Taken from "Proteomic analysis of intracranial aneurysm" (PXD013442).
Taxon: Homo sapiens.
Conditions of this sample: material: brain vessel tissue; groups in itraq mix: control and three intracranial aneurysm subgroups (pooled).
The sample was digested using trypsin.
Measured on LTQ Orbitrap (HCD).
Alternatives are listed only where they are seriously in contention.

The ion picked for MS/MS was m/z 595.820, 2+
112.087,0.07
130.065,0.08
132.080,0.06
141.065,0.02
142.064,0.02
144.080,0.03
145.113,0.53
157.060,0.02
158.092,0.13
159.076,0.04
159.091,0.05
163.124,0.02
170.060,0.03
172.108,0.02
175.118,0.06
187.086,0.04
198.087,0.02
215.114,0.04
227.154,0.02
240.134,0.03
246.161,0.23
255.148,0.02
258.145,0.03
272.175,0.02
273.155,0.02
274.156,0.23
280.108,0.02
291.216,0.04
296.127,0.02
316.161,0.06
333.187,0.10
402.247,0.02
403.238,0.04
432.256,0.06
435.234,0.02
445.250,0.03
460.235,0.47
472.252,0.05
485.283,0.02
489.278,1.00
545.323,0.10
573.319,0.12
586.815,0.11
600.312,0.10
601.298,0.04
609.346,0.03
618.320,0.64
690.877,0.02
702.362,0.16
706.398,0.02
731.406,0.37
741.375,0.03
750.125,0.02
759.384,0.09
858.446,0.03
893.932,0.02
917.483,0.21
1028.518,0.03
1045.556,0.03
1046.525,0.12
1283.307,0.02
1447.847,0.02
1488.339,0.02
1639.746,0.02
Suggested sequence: [iTRAQ4plex]-EWIEGVTGR
Estimated probability: 0.99
Modifications: an iTRAQ 4-plex tag on the N-terminus | Matched intensity: 75% | Order not fixed by the main ion series: T7-G8
Fragment assignments:
112.087,0.07 [Imm-R-NH3]
130.065,0.08 [none]
132.080,0.06 [none]
141.065,0.02 [int. TG-H2O]
142.064,0.02 [none]
144.080,0.03 [none]
145.113,0.53 [none]
157.060,0.02 [none]
158.092,0.13 [y1-NH3]
159.076,0.04 [int. TG]
159.091,0.05 [Imm-W]
163.124,0.02 [none]
170.060,0.03 [none]
172.108,0.02 [none]
175.118,0.06 [y1]
187.086,0.04 [none]
198.087,0.02 [none]
215.114,0.04 [y2-NH3]
227.154,0.02 [none]
240.134,0.03 [int. GVT-H2O]
246.161,0.23 [a1]
255.148,0.02 [none]
258.145,0.03 [int. GVT]
272.175,0.02 [none]
273.155,0.02 [none]
274.156,0.23 [b1]
280.108,0.02 [none]
291.216,0.04 [none]
296.127,0.02 [none]
316.161,0.06 [y3-NH3]
333.187,0.10 [y3]
402.247,0.02 [none]
403.238,0.04 [none]
432.256,0.06 [y4]
435.234,0.02 [none]
445.250,0.03 [none]
460.235,0.47 [b2]
472.252,0.05 [y5-NH3]
485.283,0.02 [none]
489.278,1.00 [y5]
545.323,0.10 [a3]
573.319,0.12 [b3]
586.815,0.11 [p-H2O 2+]
600.312,0.10 [y6-H2O]
601.298,0.04 [y6-NH3]
609.346,0.03 [none]
618.320,0.64 [y6]
690.877,0.02 [none]
702.362,0.16 [b4]
706.398,0.02 [none]
731.406,0.37 [y7]
741.375,0.03 [b5-H2O]
750.125,0.02 [none]
759.384,0.09 [b5]
858.446,0.03 [b6]
893.932,0.02 [none]
917.483,0.21 [y8]
1028.518,0.03 [none]
1045.556,0.03 [none]
1046.525,0.12 [none]
1283.307,0.02 [none]
1447.847,0.02 [none]
1488.339,0.02 [none]
1639.746,0.02 [none]